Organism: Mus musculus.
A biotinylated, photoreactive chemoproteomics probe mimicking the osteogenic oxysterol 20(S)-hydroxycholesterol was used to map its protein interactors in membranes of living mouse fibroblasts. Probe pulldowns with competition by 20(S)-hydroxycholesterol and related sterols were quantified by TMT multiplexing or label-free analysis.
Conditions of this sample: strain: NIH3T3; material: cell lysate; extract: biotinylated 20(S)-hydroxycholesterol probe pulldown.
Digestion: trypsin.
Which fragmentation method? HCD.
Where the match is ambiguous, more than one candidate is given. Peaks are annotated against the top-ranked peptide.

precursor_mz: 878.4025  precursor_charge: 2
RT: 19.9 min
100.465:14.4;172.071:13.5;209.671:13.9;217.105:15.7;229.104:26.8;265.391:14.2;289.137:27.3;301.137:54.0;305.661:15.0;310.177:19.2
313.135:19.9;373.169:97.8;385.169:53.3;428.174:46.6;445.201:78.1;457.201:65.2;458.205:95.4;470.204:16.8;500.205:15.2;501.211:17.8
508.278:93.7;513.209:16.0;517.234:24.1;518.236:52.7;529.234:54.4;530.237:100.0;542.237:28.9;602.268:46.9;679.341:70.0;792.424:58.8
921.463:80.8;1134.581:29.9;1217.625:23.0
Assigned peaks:
310.18  y2 +YK
508.28  y4 +PT
679.34  y6 +GN
792.42  y7 +I
921.46  y8 +E
1134.58  y10 +NV
1217.63  y11-CH4SO
Best match: MTNGAM(+15.99)NVEIGNPTYK, 75%; M(+15.99)TNGAMNVEIGNPTYK, 15%
Localization is not certain.
From protein: Prolow-density lipoprotein receptor-related protein 1 (Lrp1, Q91ZX7)
Species: Mus musculus
Precursor neutral mass: 1754.790 Da